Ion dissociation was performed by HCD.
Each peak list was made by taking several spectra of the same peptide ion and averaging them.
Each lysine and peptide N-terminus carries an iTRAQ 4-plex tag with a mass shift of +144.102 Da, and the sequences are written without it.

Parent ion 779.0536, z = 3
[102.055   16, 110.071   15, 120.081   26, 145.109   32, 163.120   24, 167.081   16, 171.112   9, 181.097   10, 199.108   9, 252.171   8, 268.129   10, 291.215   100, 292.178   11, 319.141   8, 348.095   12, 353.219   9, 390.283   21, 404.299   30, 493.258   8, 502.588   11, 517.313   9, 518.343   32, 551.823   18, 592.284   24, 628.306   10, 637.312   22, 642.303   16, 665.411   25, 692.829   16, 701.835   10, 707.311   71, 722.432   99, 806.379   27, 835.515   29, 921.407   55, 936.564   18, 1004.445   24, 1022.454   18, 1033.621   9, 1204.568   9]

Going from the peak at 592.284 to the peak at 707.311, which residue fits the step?
The gap equals 115.027 and corresponds to aspartate (D), which has a residue mass of 115.027.

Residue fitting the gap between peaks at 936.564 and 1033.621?
The peaks are 97.057 apart, matching proline (P) with residue mass 97.053.

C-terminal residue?
That is lysine (K).

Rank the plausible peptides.
FNGEDVDTIS[+79.9663]PTLGFNIK
Reliability: confident, 99%

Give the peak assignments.
y1 = 291.22; y2 = 404.30; y3 = 518.34; y4 = 665.41; y5 = 722.43; y6 = 835.52; y7 = 936.56; y8 = 1033.62; y8(2+) = 517.31; b1 = 292.18; b4 = 592.28; b5 = 707.31; b6 = 806.38; b7 = 921.41; b8 = 1022.45; y9-H3PO4(2+) = 551.82; b8-H2O = 1004.45; b10-H3PO4 = 1204.57; internal LG = 171.11; internal PT-H2O = 181.10; internal PT = 199.11; internal GFN = 319.14; imm. E = 102.06; imm. F = 120.08; tag ion = 145.11

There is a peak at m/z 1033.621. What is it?
m/z 1033.621 is due to y8, that is, the last 8 residues (PTLGFNIK), charge 1+.